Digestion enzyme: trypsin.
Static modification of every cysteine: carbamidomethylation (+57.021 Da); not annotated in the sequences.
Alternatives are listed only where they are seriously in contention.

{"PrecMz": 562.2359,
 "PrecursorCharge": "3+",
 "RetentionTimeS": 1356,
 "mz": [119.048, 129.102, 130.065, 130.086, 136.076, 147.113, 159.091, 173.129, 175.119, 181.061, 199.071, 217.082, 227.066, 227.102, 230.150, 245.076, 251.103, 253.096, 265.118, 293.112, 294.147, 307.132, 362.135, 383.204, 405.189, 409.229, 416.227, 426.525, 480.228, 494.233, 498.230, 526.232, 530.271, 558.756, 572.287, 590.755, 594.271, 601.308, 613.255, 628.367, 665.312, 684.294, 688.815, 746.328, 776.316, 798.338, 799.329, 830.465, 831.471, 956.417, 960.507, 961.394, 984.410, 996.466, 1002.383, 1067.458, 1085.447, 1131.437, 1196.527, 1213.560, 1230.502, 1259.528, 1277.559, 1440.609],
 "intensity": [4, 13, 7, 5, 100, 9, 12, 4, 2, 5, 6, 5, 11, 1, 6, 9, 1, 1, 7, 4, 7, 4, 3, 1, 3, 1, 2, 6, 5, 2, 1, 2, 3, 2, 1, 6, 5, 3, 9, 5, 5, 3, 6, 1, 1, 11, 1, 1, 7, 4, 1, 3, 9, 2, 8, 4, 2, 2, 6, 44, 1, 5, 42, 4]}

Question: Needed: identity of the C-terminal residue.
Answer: Lysine (K)

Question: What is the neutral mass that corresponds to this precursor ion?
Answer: Neutral mass: 1683.686 Da; formula: (m/z − 1.00728) × 3.

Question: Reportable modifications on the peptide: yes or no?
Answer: Yes, as follows: oxidation on M12.

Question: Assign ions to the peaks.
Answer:
- 147.113: y1 +K
- 294.147: y2 +M(ox)
- 480.228: y3 +W
- 594.271: y4 +N
- 665.312: y5 +A
- 526.232: y8²⁺ +RDD
- 590.755: y9²⁺ +E
- 1277.559: y10 +P
- 426.525: y10³⁺
- 1440.609: y11 +Y
- 245.076: b2 +ED
- 129.102: y1-H2O
- 130.086: y1-NH3
- 230.150: y2-CH4SO
- 416.227: y3-CH4SO
- 530.271: y4-CH4SO
- 601.308: y5-CH4SO
- 494.233: y8-CH4SO²⁺
- 558.756: y9-CH4SO²⁺
- 1213.560: y10-CH4SO
- 227.066: b2-H2O
- 1002.383: b8-H2O
- 217.082: a2
- 227.102: internal PE
- 383.204: internal PER
- 498.230: internal PERD
- 613.255: internal PERDD
- 684.294: internal PERDDA
- 136.076: Imm-Y
- 159.091: Imm-W

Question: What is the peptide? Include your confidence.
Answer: EDYPERDDANWM(ox)K
Reliability: very high, 99%